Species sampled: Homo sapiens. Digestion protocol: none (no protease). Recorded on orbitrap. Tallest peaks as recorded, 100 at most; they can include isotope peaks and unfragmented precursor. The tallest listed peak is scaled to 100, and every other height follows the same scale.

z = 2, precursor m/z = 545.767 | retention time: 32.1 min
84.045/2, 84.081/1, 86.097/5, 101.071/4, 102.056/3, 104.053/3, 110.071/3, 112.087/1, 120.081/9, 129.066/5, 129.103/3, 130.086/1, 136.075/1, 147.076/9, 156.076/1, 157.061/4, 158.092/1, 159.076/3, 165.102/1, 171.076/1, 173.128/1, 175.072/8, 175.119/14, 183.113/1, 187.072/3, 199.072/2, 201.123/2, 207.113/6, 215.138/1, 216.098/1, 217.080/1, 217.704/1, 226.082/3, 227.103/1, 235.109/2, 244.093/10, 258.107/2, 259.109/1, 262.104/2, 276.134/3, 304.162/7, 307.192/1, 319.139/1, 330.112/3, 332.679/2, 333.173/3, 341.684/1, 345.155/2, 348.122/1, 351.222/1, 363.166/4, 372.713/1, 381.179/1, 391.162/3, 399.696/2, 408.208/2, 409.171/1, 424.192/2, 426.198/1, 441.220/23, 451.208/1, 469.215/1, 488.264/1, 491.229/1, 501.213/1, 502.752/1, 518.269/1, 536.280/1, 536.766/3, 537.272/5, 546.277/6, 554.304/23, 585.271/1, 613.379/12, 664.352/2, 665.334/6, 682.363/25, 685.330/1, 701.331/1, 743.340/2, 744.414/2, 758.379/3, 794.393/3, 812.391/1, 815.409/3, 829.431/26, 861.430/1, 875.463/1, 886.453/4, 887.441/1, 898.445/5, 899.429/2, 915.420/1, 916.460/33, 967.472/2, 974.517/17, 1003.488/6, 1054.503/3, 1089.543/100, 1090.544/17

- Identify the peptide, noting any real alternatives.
  SSSFQIHER, probability 0.99

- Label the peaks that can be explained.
  84.045 (imm. E-H2O), 86.097 (imm. L/I), 101.071 (imm. Q), 102.056 (imm. E), 110.071 (imm. H), 112.087 (imm. R-NH3), 120.081 (imm. F), 147.076 (a2), 157.061 (b2-H2O), 158.092 (y1-NH3), 175.072 (b2), 175.119 (y1), 207.113 (int(SF-CO)), 235.109 (int(SF)), 244.093 (b3-H2O), 262.104 (b3), 276.134 (int(FQ)), 304.162 (y2), 332.679 (y5-H2O++), 333.173 (y5-NH3++), 341.684 (y5++), 345.155 (int(SFQ-H2O)), 363.166 (int(SFQ)), 381.179 (a4), 391.162 (b4-H2O), 409.171 (b4), 424.192 (y3-NH3), 441.220 (y3), 536.766 (parent-H2O++), 537.272 (y4-NH3), 554.304 (y4), 664.352 (y5-H2O), 665.334 (y5-NH3), 682.363 (y5), 829.431 (y6), 898.445 (y7-H2O), 899.429 (y7-NH3), 916.460 (y7), 1003.488 (y8)

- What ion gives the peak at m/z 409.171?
  The ion observed at m/z 409.171 is b4. It represents the first 4 residues (SSSF), charge 1+.

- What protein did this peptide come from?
  Zinc finger protein 426 (ZNF426, Q9BUY5), residues 488 to 496.

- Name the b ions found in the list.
  b2, b3 and b4.

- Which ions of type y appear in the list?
  y1, y2, y3, y4, y5, y6, y7 and y8.